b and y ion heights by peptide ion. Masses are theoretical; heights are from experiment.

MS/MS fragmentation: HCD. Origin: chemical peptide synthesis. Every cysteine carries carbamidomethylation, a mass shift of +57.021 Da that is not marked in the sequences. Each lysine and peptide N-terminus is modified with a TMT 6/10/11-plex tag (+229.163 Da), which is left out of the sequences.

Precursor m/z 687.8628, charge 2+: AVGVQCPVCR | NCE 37
<peaks>
1074.518 (int. 49) y9
1040.576 (int. 15) b8
975.450 (int. 66) y8
941.508 (int. 3) b7
918.428 (int. 11) y7
844.455 (int. 61) b6
819.360 (int. 21) y6
691.301 (int. 16) y5
684.424 (int. 70) b5
556.366 (int. 54) b4
531.271 (int. 32) y4
457.297 (int. 44) b3
434.218 (int. 2) y3
400.276 (int. 42) b2
335.150 (int. 11) y2
301.207 (int. 100) b1
175.119 (int. 48) y1
</peaks>

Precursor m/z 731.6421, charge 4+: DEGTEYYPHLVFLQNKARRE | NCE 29
<peaks>
1197.150 (int. 2) y17++
1087.478 (int. 31) b7
1082.105 (int. 3) y15++
1000.573 (int. 10) y14++
924.415 (int. 57) b6
919.042 (int. 100) y13++
870.515 (int. 31) y12++
860.457 (int. 3) y19+++
801.986 (int. 43) y11++
767.375 (int. 3) b11++
761.352 (int. 73) b5
745.444 (int. 35) y10++
717.841 (int. 7) b10++
695.909 (int. 15) y9++
667.385 (int. 14) y14+++
661.299 (int. 18) b9++
632.309 (int. 8) b4
622.375 (int. 4) y8++
613.030 (int. 97) y13+++
580.679 (int. 15) y12+++
531.261 (int. 4) b3
474.240 (int. 3) b2
345.197 (int. 10) b1
304.162 (int. 2) y2
148.060 (int. 5) y1
</peaks>

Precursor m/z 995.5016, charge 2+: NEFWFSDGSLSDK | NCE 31
<peaks>
1646.790 (int. 5) y12
1614.727 (int. 24) b12
1517.747 (int. 16) y11
1499.700 (int. 5) b11
1412.668 (int. 6) b10
1370.679 (int. 26) y10
1299.584 (int. 8) b9
1212.552 (int. 4) b8
1184.600 (int. 38) y9
1155.531 (int. 61) b7
1040.504 (int. 11) b6
1037.531 (int. 37) y8
953.472 (int. 32) b5
950.499 (int. 18) y7
835.472 (int. 84) y6
806.403 (int. 45) b4
691.419 (int. 11) y4
620.324 (int. 59) b3
578.335 (int. 24) y3
491.303 (int. 13) y2
473.256 (int. 58) b2
376.276 (int. 100) y1
344.213 (int. 23) b1
</peaks>

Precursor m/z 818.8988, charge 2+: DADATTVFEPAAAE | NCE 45
<peaks>
1179.573 (int. 3) b9
1050.531 (int. 5) b8
903.462 (int. 17) b7
804.394 (int. 49) b6
703.346 (int. 37) b5
602.298 (int. 40) b4
531.261 (int. 100) b3
458.225 (int. 5) y5
416.234 (int. 12) b2
361.172 (int. 2) y4
345.197 (int. 23) b1
290.135 (int. 4) y3
219.098 (int. 15) y2
148.060 (int. 22) y1
</peaks>